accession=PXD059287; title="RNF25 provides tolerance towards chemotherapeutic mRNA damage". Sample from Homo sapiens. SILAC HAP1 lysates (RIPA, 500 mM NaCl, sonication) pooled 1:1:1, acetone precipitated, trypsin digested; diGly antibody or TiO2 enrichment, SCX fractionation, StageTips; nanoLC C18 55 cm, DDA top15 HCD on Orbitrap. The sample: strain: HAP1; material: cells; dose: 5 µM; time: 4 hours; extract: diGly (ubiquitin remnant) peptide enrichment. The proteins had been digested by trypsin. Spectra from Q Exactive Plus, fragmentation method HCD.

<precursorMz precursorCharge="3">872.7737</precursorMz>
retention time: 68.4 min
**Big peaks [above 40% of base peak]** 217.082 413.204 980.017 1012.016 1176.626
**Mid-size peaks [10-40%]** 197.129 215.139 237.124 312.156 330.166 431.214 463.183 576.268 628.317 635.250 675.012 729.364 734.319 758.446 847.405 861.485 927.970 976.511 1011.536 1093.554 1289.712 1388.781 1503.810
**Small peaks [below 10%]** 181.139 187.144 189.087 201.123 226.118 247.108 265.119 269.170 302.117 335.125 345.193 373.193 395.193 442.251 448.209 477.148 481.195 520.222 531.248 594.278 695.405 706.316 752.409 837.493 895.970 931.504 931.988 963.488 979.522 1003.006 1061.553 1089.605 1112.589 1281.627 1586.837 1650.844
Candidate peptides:
  TDITYPAGFM(ox)DVISIDK(+4)TGENFR(+6) (99%)
Error: +6.5 ppm | Intensity explained: 77% | Bond coverage: 18 of 22 | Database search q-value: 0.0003 | Species: Homo sapiens | Neutral mass: 2615.299 Da
Assigned peaks: 181.139 y1, 187.144 internal IT-CO, 189.087 a2, 197.129 internal IT-H2O, 201.123 internal IS, 215.139 internal IT, 217.082 b2, 226.118 internal PAG, 237.124 internal TY-CO, 247.108 internal TY-H2O, 265.119 internal TY, 312.156 b3-H2O, 330.166 b3, 413.204 b4-H2O, 431.214 b4, 442.251 y3, 520.222 internal PAGFM(ox), 576.268 b5-H2O, 594.278 b5, 628.317 y5, 635.250 internal PAGFM(ox)D, 729.364 y6, 752.409 y13²⁺, 861.485 y7, 895.970 y16-CH4SO²⁺, 927.970 y16²⁺, 963.488 y17²⁺, 976.511 y8, 980.017 y18-CH4SO²⁺, 1003.006 y18-H2O²⁺, 1012.016 y18²⁺, 1061.553 y19-CH4SO²⁺, 1089.605 y9, 1093.554 y19²⁺, 1176.626 y10, 1289.712 y11, 1388.781 y12, 1503.810 y13, 1586.837 y14-CH4SO, 1650.844 y14